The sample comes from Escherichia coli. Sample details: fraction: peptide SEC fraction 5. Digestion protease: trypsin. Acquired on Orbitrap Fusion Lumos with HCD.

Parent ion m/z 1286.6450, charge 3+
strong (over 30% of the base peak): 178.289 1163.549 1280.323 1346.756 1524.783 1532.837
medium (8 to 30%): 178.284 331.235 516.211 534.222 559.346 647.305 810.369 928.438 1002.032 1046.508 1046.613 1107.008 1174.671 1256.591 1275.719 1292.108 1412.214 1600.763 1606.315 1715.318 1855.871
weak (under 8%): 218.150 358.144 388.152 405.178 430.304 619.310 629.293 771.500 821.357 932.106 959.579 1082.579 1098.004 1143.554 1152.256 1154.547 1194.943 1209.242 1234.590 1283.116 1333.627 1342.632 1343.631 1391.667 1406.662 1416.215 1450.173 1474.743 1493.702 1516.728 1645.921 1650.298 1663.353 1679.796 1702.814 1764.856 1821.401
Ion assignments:
- 218.150: y2
- 331.235: y3
- 430.304: y4
- 559.346: y5
- 771.500: y7
- 959.579: y9
- 1046.613: y10
- 1174.671: y11
- 1275.719: y12
- 1346.756: y13
- 1532.837: y14
- 1645.921: y15
- 1002.032: y18^2
- 1412.214: y25^2
- 1524.783: y27^2
- 1606.315: y28^2
- 534.222: b4
- 647.305: b5
- 810.369: b6
- 1474.743: b12
- 1855.871: b15
- 928.438: b15^2
- 1107.008: b18^2
- 1163.549: b19^2
- 1256.591: b20^2
- 1292.108: b21^2
- 1342.632: b22^2
- 1406.662: b23^2
- 1450.173: b24^2
- 1493.702: b25^2
- 1600.763: b27^2
- 1650.298: b28^2
- 388.152: b3-H2O
- 516.211: b4-H2O
- 629.293: b5-H2O
- 1098.004: b18-H2O^2
- 1154.547: b19-H2O^2
- 1333.627: b22-H2O^2
- 619.310: a5
- 358.144: internal-PME
- 405.178: internal-FEQ
Peptide candidates:
1) EFEQIYPKPGWVEHDPMEIWATQSSTLVEVLAK 99%
PTMs: none
Molecular formula: C178H265N41O53S
Mass error: +2.8 ppm
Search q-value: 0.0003
From protein: Glycerol kinase (glpK, P0A6F4)
Species: Escherichia coli
Order not fixed by the main ion series: E1-Q4, P7-K8, P9-V12, E13-D15, P16-E18, A32-K33